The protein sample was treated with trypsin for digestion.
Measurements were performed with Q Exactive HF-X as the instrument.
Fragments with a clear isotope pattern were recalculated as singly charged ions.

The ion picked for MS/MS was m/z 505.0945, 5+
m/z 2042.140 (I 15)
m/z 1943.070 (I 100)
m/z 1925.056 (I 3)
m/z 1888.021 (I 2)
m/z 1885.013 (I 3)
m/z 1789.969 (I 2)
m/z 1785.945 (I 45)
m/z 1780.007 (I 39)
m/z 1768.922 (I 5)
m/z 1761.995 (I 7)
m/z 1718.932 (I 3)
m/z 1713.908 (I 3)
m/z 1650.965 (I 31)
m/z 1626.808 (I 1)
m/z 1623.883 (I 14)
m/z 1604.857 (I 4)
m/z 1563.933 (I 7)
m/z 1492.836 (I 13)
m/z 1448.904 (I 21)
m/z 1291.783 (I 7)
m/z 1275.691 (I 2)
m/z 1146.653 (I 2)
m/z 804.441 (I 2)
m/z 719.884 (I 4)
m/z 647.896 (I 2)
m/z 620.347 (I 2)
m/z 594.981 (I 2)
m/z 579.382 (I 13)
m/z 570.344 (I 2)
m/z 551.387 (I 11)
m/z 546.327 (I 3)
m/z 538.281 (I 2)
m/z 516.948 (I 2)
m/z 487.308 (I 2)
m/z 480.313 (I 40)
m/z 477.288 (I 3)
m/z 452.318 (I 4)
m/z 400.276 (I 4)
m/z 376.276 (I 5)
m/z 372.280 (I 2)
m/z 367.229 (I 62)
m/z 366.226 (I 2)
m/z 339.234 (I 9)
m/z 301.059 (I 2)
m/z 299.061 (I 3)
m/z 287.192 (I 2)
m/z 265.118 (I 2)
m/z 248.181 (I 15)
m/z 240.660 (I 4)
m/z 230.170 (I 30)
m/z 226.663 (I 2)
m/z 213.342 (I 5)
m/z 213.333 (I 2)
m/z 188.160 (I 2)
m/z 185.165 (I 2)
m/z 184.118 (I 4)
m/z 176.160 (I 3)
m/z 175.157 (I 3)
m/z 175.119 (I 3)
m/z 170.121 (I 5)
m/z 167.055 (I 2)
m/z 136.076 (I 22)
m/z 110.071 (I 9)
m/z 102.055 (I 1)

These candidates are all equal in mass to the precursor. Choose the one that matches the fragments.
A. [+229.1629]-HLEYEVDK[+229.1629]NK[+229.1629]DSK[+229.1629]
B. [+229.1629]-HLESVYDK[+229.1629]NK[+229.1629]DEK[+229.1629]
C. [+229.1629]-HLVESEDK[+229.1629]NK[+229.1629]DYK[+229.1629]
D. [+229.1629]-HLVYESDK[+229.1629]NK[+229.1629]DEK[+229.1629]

Result: D, [+229.1629]-HLVYESDK[+229.1629]NK[+229.1629]DEK[+229.1629].

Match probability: 0.99
Annotated peaks: 102.055 immonium E, 110.071 immonium H, 136.076 immonium Y, 184.118 b1²⁺, 230.170 tag ion, 240.660 b2²⁺, 339.234 a1, 367.229 b1, 376.276 y1, 452.318 a2, 480.313 b2, 487.308 y2-H2O, 546.327 y5²⁺, 551.387 a3, 579.382 b3, 620.347 y3, 1448.904 y6, 1563.933 y7, 1650.965 y8, 1761.995 y9-H2O, 1780.007 y9, 1925.056 y10-H2O, 1943.070 y10, 2042.140 y11